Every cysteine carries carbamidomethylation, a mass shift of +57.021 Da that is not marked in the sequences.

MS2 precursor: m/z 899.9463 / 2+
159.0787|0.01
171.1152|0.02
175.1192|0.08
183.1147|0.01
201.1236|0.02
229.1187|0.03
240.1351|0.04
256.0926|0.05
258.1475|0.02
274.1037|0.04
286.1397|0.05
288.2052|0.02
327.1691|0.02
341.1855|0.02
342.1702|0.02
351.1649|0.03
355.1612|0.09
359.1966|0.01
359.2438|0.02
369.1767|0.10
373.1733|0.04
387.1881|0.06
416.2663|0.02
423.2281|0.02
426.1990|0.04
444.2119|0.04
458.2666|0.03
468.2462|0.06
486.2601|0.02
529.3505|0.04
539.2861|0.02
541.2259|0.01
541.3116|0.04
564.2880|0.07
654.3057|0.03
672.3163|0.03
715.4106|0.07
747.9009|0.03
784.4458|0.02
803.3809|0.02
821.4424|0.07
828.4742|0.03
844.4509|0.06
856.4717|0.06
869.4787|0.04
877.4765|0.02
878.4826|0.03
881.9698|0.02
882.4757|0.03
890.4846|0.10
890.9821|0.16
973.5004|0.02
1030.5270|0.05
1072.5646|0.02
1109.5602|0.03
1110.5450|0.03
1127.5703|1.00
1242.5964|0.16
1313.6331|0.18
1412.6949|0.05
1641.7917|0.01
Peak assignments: 175.12 [y_1]; 201.12 [a_2]; 229.12 [b_2]; 256.09 [int. DGT-18]; 258.15 [a_3]; 274.10 [int. DGT]; 286.14 [b_3]; 288.21 [y_2]; 369.18 [b_4-18]; 373.17 [int. DGTV]; 387.19 [b_4]; 416.27 [y_3]; 468.25 [b_5-18]; 486.26 [b_5]; 529.35 [y_4]; 539.29 [b_6-18]; 564.29 [y_10^2]; 654.31 [b_7-18]; 672.32 [b_7]; 715.41 [y_6]; 844.45 [y_7]; 973.50 [y_8]; 1030.53 [y_9]; 1109.56 [y_10-18]; 1110.55 [y_10-17]; 1127.57 [y_10]; 1242.60 [y_11]; 1313.63 [y_12]; 1412.69 [y_13]
Match: LDGTVADPGEEGELQIR
Conf.: 99%
Modifications: none; Mass error: +2.0 ppm; Share of listed intensity explained: 68%; Bonds covered: 14 of 16; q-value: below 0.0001; Protein match: Short-chain-fatty-acid--CoA ligase (Acyl-CoA synthetase) (FadK-like) (FRAAL3361, Q0RKF3); Neutral mass: 1797.878 Da; Order not shown by the fragments: L1-D2, G12-E13

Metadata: Biological source: Frankia alni ACN14a. Sample conditions: strain: ACN14a. Cleavage enzyme: trypsin. Instrument of acquisition: Q Exactive.